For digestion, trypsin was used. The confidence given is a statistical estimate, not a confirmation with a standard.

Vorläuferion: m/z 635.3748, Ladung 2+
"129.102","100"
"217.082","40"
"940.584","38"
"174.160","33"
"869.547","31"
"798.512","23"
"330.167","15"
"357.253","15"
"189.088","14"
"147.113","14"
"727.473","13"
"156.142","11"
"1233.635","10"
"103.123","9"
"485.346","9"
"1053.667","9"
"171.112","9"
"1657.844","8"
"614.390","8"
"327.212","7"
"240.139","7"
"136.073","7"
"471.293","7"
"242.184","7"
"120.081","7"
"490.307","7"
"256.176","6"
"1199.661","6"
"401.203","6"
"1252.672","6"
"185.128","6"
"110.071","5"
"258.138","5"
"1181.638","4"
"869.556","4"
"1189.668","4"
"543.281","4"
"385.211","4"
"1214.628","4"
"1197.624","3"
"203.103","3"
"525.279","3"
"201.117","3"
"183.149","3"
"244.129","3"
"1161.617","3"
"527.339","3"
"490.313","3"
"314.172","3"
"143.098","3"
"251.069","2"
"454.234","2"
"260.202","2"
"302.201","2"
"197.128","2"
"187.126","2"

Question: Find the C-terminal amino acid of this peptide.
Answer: The residue is lysine (K).

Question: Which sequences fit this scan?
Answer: SEIAAAIEKPLK
Confidence in the match: firm, 99%

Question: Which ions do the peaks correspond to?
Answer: 147.113 y(1); 357.253 y(3); 485.346 y(4); 614.390 y(5); 727.473 y(6); 798.512 y(7); 869.547 y(8); 940.584 y(9); 1053.667 y(10); 527.339 y(10)^2+; 217.082 b(2); 330.167 b(3); 401.203 b(4); 543.281 b(6); 129.102 y(1)-H2O; 454.234 b(5)-H2O; 189.088 a(2); 185.128 internal IA; 314.172 internal EIA; 385.211 internal EIAA

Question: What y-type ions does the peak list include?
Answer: y1, y3, y4, y5, y6, y7, y8, y9 and y10.

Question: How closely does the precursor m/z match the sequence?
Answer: We calculate m/z 635.3743, so the error is +0.8 ppm.

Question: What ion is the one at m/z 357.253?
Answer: It is y(3) at m/z 357.253: the last 3 residues (PLK), charge 1+.